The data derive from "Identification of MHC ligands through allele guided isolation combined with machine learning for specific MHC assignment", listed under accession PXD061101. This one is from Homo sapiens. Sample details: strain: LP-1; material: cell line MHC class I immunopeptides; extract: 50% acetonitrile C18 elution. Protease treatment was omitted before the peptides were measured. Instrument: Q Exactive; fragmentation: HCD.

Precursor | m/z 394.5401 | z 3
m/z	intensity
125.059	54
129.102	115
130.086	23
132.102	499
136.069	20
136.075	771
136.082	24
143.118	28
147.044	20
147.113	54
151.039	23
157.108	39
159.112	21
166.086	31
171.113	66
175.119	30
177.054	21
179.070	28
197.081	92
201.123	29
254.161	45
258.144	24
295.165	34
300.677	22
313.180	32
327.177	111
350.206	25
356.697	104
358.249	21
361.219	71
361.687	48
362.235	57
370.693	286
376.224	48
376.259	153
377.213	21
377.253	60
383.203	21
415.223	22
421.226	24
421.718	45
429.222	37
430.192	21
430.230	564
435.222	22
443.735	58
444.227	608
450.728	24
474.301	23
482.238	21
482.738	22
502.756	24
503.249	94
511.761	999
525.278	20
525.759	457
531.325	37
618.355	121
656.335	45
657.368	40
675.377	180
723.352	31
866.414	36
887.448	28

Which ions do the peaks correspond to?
[(132.102, "y1"), (136.075, "imm(Y)"), (254.161, "b2"), (295.165, "y2"), (327.177, "b5++"), (361.687, "b6-H2O++"), (370.693, "b6++"), (383.203, "b3"), (435.222, "b7-H2O++"), (444.227, "b7++"), (525.759, "b8++"), (723.352, "b6-NH3"), (887.448, "b7")]

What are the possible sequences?
RPENRSFYL
Match confidence: 99%

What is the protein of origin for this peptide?
Ribosome quality control complex subunit TCF25 (TCF25, Q9BQ70), residues 337 to 345.

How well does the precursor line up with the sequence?
Expected m/z 394.5402; deviation -0.4 ppm.

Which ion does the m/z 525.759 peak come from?
At m/z 525.759: b8++, corresponding to the first 8 residues (RPENRSFY), charge 2+.

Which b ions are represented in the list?
b2, b3, b5, b6, b7 and b8.